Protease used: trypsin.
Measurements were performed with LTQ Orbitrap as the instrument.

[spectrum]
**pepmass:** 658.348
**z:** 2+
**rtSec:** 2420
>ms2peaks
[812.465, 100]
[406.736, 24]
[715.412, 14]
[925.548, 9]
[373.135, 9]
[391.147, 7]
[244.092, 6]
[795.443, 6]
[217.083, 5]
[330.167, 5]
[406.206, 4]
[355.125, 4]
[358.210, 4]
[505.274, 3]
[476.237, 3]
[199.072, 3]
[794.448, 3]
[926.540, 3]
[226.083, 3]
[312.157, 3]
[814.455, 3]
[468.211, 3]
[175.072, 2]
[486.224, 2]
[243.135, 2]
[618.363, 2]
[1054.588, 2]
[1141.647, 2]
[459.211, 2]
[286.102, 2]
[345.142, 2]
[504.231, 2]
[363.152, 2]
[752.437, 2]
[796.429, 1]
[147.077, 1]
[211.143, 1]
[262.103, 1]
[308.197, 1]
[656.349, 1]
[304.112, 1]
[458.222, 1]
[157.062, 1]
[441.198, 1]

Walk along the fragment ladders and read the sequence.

Neutral mass 1314.681 Da (precursor m/z 658.348, 2+).

Take water plus a proton (19.018) as the start and read the y series from the C-terminus:
y 406.206: +387.188 = a stretch of undetermined residues
y 505.274: +99.068 = V
y 618.363: +113.089 = L/I
y 715.412: +97.049 = P
y 812.465: +97.053 = P
y 925.548: +113.083 = L/I
y 1054.588: +129.040 = E
Going from the last y ion to the whole peptide (MH+): 261.10 = possibly F + N

b fragments, read from the N-terminus, starting with one proton (1.007):
b2 175.072: +174.065 = tentatively S + S
b3 262.103: +87.031 = S
b4 391.147: +129.044 = E
b5 504.231: +113.084 = L/I

So far the sequence reads [gap 174.065]SELPPLV[gap 387.188], with masses in place of the unread parts. L = Leu or Ile.

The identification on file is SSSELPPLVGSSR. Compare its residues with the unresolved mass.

Gap 174.065 -> SS (174.064)
Gap 387.188 -> GSSR (387.187)
Calculated mass 1314.678 Da; observed 1314.681 Da.

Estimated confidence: 99%
Annotation: [(147.077, "a2"), (157.062, "b2-H2O"), (175.072, "b2"), (199.072, "int. SE-H2O"), (211.143, "int. LP"), (217.083, "int. SE"), (243.135, "int. EL"), (244.092, "b3-H2O"), (262.103, "b3"), (286.102, "int. SSE-H2O"), (304.112, "int. SSE"), (308.197, "int. LPP"), (312.157, "int. SEL-H2O"), (330.167, "int. SEL"), (358.210, "y7 2+"), (363.152, "a4"), (373.135, "b4-H2O"), (391.147, "b4"), (406.206, "y4"), (406.736, "y8 2+"), (476.237, "a5"), (486.224, "b5-H2O"), (504.231, "b5"), (505.274, "y5"), (618.363, "y6"), (715.412, "y7"), (794.448, "y8-H2O"), (795.443, "y8-NH3"), (812.465, "y8"), (925.548, "y9"), (1054.588, "y10")]